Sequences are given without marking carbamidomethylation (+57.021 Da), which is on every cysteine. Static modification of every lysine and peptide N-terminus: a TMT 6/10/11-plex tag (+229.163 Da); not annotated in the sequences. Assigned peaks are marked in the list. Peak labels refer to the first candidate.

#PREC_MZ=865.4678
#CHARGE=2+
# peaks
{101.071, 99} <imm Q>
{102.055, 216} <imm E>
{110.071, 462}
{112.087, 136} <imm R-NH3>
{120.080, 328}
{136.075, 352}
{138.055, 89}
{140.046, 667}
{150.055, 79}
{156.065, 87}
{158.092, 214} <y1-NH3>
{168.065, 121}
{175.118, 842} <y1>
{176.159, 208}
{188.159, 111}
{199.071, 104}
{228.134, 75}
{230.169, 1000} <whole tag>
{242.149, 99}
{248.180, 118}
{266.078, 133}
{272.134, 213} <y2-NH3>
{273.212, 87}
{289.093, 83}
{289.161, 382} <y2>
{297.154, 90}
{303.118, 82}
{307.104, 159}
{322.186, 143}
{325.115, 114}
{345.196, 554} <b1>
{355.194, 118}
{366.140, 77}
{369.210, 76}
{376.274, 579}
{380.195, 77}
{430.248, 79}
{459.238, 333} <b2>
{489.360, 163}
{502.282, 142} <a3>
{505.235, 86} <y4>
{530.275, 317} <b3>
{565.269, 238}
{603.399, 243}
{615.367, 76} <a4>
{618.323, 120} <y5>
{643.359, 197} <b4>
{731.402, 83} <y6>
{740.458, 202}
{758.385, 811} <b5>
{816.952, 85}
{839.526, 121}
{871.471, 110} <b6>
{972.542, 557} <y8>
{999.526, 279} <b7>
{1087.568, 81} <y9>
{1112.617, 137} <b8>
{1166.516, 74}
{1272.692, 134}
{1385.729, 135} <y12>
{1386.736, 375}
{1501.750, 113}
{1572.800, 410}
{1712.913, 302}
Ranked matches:
1) DNALDLQILSENR, 0.99
Theoretical neutral mass: 1728.9209 Da
Precursor error: +0.1 ppm
Intensity explained: 50%
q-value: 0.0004
Source protein: Double-strand break repair protein (NEMVEDRAFT_v1g245550, A7SIW1)
Measured neutral mass: 1728.921 Da

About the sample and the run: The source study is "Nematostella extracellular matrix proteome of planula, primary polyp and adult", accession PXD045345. The sample was sourced from Nematostella vectensis. The proteins underwent trypsin digestion. Spectra were acquired on Q Exactive.